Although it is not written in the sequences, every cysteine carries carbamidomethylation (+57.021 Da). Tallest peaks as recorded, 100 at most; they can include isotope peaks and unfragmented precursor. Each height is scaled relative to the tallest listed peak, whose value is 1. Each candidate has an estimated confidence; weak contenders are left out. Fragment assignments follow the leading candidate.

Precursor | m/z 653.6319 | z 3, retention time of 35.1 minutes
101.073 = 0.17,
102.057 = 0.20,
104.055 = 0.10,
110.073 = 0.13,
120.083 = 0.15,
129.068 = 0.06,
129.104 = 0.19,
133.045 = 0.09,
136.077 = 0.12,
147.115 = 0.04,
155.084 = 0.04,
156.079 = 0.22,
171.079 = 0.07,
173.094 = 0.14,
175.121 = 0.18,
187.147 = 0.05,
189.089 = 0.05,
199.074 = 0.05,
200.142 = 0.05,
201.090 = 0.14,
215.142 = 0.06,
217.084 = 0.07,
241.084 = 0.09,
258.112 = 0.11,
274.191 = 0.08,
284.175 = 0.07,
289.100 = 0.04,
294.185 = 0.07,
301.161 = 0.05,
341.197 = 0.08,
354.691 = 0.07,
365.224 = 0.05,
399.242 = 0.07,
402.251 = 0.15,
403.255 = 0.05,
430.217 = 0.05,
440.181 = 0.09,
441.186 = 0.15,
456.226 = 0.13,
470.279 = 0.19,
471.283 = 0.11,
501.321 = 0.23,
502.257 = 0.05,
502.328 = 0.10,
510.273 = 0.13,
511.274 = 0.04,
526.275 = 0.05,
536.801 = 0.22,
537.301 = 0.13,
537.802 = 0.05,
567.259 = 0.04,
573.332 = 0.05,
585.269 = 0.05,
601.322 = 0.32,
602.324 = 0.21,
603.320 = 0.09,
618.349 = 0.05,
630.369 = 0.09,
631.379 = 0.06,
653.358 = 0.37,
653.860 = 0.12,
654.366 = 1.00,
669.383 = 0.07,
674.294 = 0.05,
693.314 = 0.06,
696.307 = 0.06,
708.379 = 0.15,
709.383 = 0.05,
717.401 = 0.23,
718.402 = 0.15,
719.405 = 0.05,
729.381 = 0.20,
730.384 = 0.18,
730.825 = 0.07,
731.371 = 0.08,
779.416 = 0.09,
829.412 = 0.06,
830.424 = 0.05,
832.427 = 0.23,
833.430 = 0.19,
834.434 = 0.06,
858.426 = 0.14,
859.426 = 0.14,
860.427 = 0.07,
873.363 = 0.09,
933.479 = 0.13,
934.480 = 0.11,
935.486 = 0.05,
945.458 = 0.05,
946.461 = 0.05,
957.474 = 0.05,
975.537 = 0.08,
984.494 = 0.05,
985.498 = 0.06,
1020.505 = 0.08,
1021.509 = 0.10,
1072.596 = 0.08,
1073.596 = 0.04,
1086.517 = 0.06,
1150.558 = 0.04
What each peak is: [(156.079, "y1"), (284.175, "y2"), (341.197, "y3"), (456.226, "y4"), (585.269, "y5"), (873.363, "y7"), (215.142, "b2"), (669.383, "b6"), (829.412, "b7"), (957.474, "b8"), (1086.517, "b9"), (567.259, "y5-H2O"), (696.307, "y6-NH3"), (187.147, "a2"), (101.073, "immonium Q"), (102.057, "immonium E"), (110.073, "immonium H"), (120.083, "immonium F"), (133.045, "immonium C(cam)")]
ID: LTFHGICQECQEN[+0.9840]GKH
ID confidence: 0.98
Alternatives: n/a
Chemical formula: C81H123N25O28S2
Error: +16.7 ppm
Share of listed intensity explained: 16%
Backbone bonds with an ion: 10 of 15
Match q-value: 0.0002

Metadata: The enzyme used for digestion was trypsin. Spectra were acquired by HCD fragmentation; the instrument was Q Exactive HF-X.